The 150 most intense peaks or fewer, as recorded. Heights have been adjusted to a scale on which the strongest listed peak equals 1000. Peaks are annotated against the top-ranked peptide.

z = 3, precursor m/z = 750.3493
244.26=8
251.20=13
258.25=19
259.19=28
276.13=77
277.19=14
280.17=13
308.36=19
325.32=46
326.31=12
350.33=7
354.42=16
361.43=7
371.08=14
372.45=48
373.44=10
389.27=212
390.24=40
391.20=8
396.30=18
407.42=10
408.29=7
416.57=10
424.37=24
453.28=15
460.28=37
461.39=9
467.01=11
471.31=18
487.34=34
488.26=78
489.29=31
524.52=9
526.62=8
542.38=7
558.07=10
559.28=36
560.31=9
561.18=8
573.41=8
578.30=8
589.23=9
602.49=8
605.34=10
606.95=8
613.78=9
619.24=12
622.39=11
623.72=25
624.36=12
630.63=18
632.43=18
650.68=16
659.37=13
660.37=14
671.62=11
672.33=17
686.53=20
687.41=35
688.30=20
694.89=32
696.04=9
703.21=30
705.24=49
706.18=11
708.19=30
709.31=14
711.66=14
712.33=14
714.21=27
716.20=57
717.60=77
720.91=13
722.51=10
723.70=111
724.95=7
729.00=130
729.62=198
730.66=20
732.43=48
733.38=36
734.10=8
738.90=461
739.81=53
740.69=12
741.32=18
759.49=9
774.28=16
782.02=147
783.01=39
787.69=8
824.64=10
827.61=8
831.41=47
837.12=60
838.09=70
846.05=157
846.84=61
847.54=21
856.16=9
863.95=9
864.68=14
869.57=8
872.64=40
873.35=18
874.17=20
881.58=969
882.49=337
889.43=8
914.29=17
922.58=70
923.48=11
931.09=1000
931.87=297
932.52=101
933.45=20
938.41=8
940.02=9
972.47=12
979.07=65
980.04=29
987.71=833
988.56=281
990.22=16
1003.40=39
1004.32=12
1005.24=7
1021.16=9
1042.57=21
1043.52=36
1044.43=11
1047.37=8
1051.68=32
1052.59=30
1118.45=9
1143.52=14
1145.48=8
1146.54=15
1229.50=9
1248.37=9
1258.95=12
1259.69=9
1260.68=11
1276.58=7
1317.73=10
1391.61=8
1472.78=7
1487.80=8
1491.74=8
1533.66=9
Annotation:
259.19  b2-NH3
276.13  b2
389.27  b3
390.24  b3+i
460.28  a4
487.34  y4
488.26  b4
489.29  b4+i
559.28  b5
560.31  b5+i
623.72  b11²⁺
687.41  b6
688.30  b6+i
694.89  y12²⁺
716.20  y6
729.62  y13-H2O²⁺
782.02  y14²⁺
831.41  y7
846.05  y15²⁺
881.58  y16²⁺
931.09  y17²⁺
932.52  y8
933.45  y8+i
987.71  y18²⁺
1051.68  y19²⁺
Sequences that fit:
  M(+15.99)QLVAQSSEQQATDNDDKPK	confident
PTMs: oxidation on M1
Chemical formula: C90H149N27O38S
Calculated monoisotopic mass: 2248.0278 Da
Precursor mass error: -0.7 ppm
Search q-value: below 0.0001
Observed mass: 2248.026 Da

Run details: The study covers Bathymodiolus thermophilus and Bathymodiolus azoricus. Sample details: material: gill tissue. Digestion: trypsin. MS2 resolution: low (0.5 m/z tolerance).